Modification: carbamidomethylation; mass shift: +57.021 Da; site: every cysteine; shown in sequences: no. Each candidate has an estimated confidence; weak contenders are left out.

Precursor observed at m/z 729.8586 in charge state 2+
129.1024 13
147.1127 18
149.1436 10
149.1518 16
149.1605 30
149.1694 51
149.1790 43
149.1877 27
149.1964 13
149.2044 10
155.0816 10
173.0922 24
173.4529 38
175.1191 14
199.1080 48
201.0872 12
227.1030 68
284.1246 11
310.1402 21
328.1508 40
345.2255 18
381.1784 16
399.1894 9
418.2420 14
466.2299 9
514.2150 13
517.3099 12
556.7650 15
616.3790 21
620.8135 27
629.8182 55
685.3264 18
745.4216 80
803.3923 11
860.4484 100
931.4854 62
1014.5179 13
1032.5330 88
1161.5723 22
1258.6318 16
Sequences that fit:
1. EAPETAN(+0.98)EVVRDK - 99%
PTMs: deamidation on N7
Matched intensity: 68%
Bond coverage: 10 of 12
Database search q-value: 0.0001
Species: Fusobacterium nucleatum
Stretches of unproven order: E1-A2, R11-D12
Identified fragments:
y1 147.1127
y3 418.2420
y4 517.3099
y5 616.3790
y6 745.4216
y7 860.4484
y8 931.4854
y9 1032.5330
y10 1161.5723
y11 1258.6318
y11++ 629.8182
b2 201.0872
y1-H2O 129.1024
y9-H2O 1014.5179
y11-H2O++ 620.8135
a2 173.0922
int. PE-CO 199.1080
int. PE 227.1030
int. PET-H2O 310.1402
int. PET 328.1508
int. APET 399.1894
int. PETAN(+0.98) 514.2150

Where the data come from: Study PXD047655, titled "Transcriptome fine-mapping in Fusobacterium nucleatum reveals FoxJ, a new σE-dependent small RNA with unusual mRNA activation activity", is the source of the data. Sample origin: Fusobacterium nucleatum subsp. nucleatum ATCC 23726. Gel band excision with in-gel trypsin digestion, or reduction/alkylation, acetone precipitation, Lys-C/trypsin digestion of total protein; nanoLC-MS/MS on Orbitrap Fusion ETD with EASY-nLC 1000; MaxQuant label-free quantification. Sample conditions: strain: ATCC 23726; material: cells; genome: NZ_CP028109.1. Digestion enzyme: trypsin. Setup: Orbitrap Fusion, HCD.